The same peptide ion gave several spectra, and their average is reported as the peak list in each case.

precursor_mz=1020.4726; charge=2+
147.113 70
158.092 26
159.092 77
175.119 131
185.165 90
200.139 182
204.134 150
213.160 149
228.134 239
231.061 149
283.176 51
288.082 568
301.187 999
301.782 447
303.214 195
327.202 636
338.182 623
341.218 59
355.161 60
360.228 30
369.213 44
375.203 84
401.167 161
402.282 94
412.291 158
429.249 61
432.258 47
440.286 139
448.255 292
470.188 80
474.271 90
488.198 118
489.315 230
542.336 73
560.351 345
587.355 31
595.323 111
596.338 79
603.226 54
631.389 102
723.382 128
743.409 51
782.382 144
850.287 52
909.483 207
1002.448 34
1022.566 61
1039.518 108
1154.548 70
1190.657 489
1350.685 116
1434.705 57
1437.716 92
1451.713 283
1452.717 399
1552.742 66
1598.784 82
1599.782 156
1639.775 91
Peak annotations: 147.113 = y1+, 200.139 = VQ-CO internal, 204.134 = y2+, 228.134 = VQ internal, 231.061 = b2+, 283.176 = y3-H2O+, 288.082 = b3+, 301.187 = y3+, 369.213 = PALS internal, 375.203 = VQF internal, 401.167 = b4+, 448.255 = y4+, 470.188 = b5-H2O+, 488.198 = b5+, 595.323 = y5+, 596.338 = PALSVQ internal, 603.226 = b6+, 723.382 = y6+, 850.287 = b8+, 909.483 = y8+, 1022.566 = y9+, 1190.657 = y11+, 1350.685 = y12+, 1437.716 = y13+, 1552.742 = y14+, 1639.775 = y15+
Top candidate: DDGLSDSC(cam)PALSVQFFPGK (very strong, 99%)
Calculated mass: 2038.9306 Da; Explained intensity: 47%; Protein's organism: Escherichia coli; Residues whose order the peaks leave open: P9-A10, S12-V13

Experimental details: The sample analysed here came from Escherichia coli. Fragment ions were generated by HCD.